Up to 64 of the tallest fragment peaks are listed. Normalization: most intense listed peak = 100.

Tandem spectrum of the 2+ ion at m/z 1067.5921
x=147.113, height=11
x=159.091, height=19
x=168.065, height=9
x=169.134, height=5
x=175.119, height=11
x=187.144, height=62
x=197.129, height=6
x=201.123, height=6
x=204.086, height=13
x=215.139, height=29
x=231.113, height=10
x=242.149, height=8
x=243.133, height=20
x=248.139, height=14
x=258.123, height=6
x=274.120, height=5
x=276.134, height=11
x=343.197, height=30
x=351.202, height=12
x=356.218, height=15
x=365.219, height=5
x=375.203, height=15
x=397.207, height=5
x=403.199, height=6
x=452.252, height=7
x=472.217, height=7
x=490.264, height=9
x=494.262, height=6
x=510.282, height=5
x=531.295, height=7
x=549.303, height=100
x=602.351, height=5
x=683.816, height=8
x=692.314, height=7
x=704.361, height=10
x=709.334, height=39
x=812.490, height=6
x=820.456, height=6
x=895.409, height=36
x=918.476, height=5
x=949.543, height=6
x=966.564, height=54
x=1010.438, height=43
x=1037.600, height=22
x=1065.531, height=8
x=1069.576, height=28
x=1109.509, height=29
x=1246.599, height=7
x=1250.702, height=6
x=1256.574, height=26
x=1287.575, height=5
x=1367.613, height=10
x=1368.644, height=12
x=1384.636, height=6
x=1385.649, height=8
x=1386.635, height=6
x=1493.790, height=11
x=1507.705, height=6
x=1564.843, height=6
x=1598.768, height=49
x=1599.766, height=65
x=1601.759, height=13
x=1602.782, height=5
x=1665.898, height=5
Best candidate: EIIITAGGENVAPGPIENLVK (firm)
PTMs: none
Mass error: +0.7 ppm
Bonds covered: 11 of 20
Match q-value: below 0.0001
Observed mass: 2133.170 Da
Matched peaks: y1 = 147.113; a2 = 215.139; b2 = 243.133; b3 = 356.218; y5 = 602.351; y7 = 812.490; y9-NH3 = 949.543; y9 = 966.564; y10 = 1037.600; y12 = 1250.702; y15 = 1493.790; y16 = 1564.843; y17 = 1665.898

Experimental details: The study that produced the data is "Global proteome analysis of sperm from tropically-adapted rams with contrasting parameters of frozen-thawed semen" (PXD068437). The sample material stems from Ovis aries. Conditions of this sample: strain: hair sheep. The enzyme used for digestion was trypsin. For these measurements the instrument was Q Exactive Plus.